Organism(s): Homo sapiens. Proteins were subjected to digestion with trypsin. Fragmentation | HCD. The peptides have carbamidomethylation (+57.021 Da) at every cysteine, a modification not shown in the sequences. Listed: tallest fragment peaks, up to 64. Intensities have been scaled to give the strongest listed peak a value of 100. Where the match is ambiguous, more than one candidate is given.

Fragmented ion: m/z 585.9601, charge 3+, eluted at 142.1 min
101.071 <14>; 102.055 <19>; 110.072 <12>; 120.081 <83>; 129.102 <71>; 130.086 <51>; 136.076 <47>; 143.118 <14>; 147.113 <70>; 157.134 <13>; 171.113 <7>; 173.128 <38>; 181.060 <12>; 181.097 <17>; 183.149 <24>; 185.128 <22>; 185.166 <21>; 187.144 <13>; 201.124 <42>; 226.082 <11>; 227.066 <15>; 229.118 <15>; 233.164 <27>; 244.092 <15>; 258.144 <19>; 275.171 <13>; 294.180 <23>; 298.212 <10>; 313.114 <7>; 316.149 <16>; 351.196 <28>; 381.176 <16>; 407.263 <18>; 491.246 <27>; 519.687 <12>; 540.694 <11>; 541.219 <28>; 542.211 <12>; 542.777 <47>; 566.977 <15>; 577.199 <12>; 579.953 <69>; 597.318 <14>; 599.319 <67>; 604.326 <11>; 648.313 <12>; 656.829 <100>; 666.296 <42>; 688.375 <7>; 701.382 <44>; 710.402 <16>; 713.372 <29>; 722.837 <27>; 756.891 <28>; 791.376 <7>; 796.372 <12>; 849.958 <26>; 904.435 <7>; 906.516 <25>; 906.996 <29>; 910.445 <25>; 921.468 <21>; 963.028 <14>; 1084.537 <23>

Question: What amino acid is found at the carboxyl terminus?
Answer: That is lysine (K).

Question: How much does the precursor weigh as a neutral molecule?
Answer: 1754.858 Da = 3 × (m/z − 1.00728).

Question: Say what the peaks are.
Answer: y_1 = 147.11, y_2 = 294.18, y_3 = 407.26, y_7 = 921.47, y_8 = 1084.54, y_8^2 = 542.78, y_9^2 = 599.32, y_10^2 = 656.83, y_11^2 = 713.37, y_12^2 = 756.89, b_2 = 244.09, y_1-H2O = 129.10, y_1-NH3 = 130.09, y_7-NH3 = 904.44, y_10-NH3^2 = 648.31, b_2-H2O = 226.08, b_2-NH3 = 227.07, b_3-H2O = 313.11, b_5-H2O = 541.22, b_5-NH3 = 542.21, b_11-H2O^2 = 666.30, b_12-H2O^2 = 722.84, b_13-H2O^2 = 796.37, a_1 = 101.07, p-H2O^3 = 579.95, SL-CO internal = 173.13, SL internal = 201.12, LD internal = 229.12, DSL internal = 316.15, imm(E) = 102.06, imm(F) = 120.08, imm(Y) = 136.08

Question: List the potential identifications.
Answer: QDSLDIYNERDLFK
Assignment confidence: 0.99